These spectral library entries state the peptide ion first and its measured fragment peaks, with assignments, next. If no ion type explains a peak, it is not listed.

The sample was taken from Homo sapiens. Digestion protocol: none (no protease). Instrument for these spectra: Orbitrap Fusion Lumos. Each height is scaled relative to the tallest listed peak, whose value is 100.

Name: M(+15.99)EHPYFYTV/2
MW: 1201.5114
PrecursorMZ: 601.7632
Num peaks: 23
102.055 5 imm. E
110.072 8 imm. H
118.087 14 y1
120.081 16 imm. F
136.076 39 imm. Y
201.124 8 y2-H2O
219.135 40 y2
237.124 4 internal YT-CO
265.119 6 internal YT
364.188 6 y3-H2O
396.135 4 b3-H2O
414.146 17 b3
646.267 5 a5
674.263 18 b5
757.334 3 b6-CH4SO
771.375 3 y6-H2O
793.337 22 a6
821.332 89 b6
920.398 16 b7-CH4SO
956.400 29 a7
984.395 100 b7
1067.432 31 b8-H2O
1085.443 29 b8
Probability: 99%

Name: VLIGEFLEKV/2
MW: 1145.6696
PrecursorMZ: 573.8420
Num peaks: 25
120.081 1 imm. F
185.166 35 a2
199.181 3 internal LI-CO
213.161 30 b2
227.176 1 internal LI
240.135 3 internal EK-H2O
246.182 6 y2
258.146 1 internal EK
300.157 2 internal IGE
326.245 2 b3
334.141 3 internal GEF
357.215 1 y3-H2O
375.226 4 y3
390.204 2 internal EFL
447.226 5 internal IGEF
488.310 4 y4
635.379 7 y5
659.379 1 b6
764.422 5 y6
803.434 3 y7-H2O
821.444 55 y7
901.507 1 b8
916.518 4 y8-H2O
934.528 100 y8
1047.612 16 y9
Probability: 99%

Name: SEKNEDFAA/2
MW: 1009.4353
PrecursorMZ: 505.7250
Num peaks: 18
120.081 45 imm. F
161.093 28 y2
189.088 13 a2
217.083 10 b2
219.114 4 internal FA
359.121 3 internal NED
416.679 3 b7-H2O²⁺
459.222 4 b4
588.265 9 b5
685.281 5 b6-H2O
686.267 4 b6-NH3
703.292 100 b6
794.371 13 y7
822.366 38 a7
832.350 7 b7-H2O
833.337 10 b7-NH3
850.361 80 b7
921.398 11 b8
Probability: 99%

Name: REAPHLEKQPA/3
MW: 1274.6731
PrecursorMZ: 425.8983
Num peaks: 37
101.071 2 imm. Q
110.072 15 imm. H
187.108 69 y2
240.135 12 internal EK-H2O
243.135 1 internal LE
257.162 2 internal KQ
258.146 3 internal EK
286.152 3 b2
297.157 2 y3-H2O
298.141 3 y3-NH3
329.194 3 a3
357.190 30 b3
368.194 3 internal EKQ-H2O
371.231 3 internal LEK
386.205 8 internal EKQ
437.216 2 b4-NH3
443.263 2 y4
454.243 28 b4
472.261 2 b8-H2O²⁺
499.289 12 internal LEKQ
555.279 3 y5-NH3
563.307 44 a5
572.306 4 y5
591.302 89 b5
668.364 3 y6-NH3
676.391 11 a6
685.391 3 y6
704.386 31 b6
805.434 12 a7
833.430 69 b7
961.525 49 b8
1061.588 9 a9
1071.573 60 b9-H2O
1089.584 100 b9
1158.642 9 a10
1186.636 17 b10
1275.685 68 parent
Probability: 99%